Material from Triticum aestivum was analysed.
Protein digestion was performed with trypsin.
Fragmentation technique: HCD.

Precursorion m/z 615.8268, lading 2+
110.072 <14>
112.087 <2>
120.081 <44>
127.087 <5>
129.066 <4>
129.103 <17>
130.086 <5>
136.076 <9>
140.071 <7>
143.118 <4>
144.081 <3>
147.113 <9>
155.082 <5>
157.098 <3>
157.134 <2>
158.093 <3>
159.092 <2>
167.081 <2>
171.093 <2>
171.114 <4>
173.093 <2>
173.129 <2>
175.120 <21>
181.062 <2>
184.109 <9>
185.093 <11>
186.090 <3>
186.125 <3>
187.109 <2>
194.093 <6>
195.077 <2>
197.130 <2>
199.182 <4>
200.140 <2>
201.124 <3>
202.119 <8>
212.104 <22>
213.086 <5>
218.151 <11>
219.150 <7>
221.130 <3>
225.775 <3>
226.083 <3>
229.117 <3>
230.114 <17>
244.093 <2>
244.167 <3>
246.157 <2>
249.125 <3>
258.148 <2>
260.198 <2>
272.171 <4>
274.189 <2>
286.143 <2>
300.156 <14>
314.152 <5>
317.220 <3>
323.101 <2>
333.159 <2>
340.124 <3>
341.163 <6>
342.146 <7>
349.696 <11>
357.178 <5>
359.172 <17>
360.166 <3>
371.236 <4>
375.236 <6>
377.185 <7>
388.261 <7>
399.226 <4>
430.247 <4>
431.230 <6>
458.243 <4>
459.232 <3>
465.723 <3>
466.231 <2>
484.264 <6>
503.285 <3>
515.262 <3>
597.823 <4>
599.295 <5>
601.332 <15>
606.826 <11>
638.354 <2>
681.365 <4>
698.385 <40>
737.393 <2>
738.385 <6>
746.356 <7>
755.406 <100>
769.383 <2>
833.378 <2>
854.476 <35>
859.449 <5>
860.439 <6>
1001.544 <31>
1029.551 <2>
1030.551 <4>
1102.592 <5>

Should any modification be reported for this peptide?
Nope.

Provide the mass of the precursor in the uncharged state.
In daltons, 1229.639, from (m/z − 1.00728) × 2.

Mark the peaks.
y1 (175.120), y2 (274.189), y3 (375.236), y5 (601.332), y6 (698.385), y6²⁺ (349.696), y7 (755.406), y8 (854.476), y9 (1001.544), y10 (1102.592), b2 (230.114), b3 (377.185), y1-NH3 (158.093), y6-NH3 (681.365), y7-H2O (737.393), y7-NH3 (738.385), b2-H2O (212.104), b2-NH3 (213.086), b3-H2O (359.172), b4-H2O (458.243), b5-H2O (515.262), a2 (202.119), precursor-H2O²⁺ (606.826), internal GP-CO (127.087), internal VG-CO (129.103), internal GP (155.082), internal VG (157.098), internal TV-CO (173.129), internal TV (201.124), internal TF-CO (221.130), internal TF (249.125), imm. R-NH3 (112.087), imm. F (120.081)

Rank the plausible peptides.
{"QTFVGPPETVR": "very strong, 99%"}
Looks chimeric with: ENNVNNQGLLFDTHAR, charge 3, m/z 614.63; its peaks: b2 (244.093), y2 (246.157), y4 (484.264), y5 (599.295), y6 (746.356), y7 (859.449), y9 (1029.551)